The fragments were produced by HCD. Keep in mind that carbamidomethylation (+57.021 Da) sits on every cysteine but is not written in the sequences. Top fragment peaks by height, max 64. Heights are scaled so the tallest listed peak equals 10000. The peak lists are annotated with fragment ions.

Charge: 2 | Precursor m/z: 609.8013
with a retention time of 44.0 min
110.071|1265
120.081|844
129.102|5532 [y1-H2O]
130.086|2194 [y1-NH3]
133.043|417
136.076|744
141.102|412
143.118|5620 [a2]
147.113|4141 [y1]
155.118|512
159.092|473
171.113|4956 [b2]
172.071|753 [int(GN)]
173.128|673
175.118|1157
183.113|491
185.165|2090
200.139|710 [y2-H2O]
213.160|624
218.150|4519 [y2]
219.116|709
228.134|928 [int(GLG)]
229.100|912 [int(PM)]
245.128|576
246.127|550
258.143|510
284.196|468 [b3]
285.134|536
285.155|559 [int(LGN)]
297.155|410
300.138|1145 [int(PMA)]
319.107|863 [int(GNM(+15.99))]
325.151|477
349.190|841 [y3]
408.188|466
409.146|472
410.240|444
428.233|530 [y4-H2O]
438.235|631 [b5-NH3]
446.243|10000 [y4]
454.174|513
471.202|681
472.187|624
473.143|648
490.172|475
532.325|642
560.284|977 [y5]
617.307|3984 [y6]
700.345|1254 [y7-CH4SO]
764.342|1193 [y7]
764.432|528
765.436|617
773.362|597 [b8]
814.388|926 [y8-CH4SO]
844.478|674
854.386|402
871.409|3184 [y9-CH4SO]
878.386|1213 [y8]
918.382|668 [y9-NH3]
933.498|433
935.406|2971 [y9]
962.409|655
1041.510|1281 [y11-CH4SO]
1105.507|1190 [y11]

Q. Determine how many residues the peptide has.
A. Number of residues: 12.

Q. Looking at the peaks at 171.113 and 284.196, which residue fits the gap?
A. The spacing of 113.083 matches leucine or isoleucine (L/I), whose residue mass is 113.084.

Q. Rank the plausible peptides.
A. IGLGNM(+15.99)GNPMAK
Probability: 0.99

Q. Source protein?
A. 3-hydroxyisobutyrate dehydrogenase, mitochondrial (HIBADH, P31937), residues 45 to 56.

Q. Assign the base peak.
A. The peak at m/z 446.243 belongs to y4, i.e. the last 4 residues (PMAK), charge 1+.